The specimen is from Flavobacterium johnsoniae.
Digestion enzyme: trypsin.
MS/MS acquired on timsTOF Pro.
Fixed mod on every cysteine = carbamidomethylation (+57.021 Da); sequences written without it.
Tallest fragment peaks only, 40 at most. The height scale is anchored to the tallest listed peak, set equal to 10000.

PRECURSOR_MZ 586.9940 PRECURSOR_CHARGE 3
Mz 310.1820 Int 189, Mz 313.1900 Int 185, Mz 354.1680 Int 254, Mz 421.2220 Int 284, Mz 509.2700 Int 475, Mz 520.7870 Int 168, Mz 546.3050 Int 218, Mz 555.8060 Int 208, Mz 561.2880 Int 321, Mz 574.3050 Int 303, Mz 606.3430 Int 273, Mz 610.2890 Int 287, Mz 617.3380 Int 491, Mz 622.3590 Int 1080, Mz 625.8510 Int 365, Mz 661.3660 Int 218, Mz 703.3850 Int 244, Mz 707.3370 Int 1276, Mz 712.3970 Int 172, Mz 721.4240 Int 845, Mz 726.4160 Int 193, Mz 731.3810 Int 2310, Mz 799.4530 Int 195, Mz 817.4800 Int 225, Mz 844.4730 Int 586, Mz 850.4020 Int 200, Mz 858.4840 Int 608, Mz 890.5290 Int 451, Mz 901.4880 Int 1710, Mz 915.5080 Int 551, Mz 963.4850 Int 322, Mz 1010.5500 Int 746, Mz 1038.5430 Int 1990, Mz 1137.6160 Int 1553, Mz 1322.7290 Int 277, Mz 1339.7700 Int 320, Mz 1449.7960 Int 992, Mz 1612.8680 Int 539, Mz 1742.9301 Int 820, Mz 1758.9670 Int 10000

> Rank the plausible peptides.
RFELANIGHVIAQYK
Confidence: 99%
Other contenders: none close

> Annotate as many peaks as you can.
310.1820 is y2, 509.2700 is y4, 546.3050 is b4, 617.3380 is b5, 622.3590 is y5, 625.8510 is b11^2, 661.3660 is b12^2, 703.3850 is a6, 721.4240 is y6, 731.3810 is b6, 844.4730 is b7, 858.4840 is y7, 901.4880 is b8, 915.5080 is y8, 1010.5500 is a9, 1038.5430 is b9, 1137.6160 is b10, 1449.7960 is b13, 1612.8680 is b14, 1758.9670 is precursor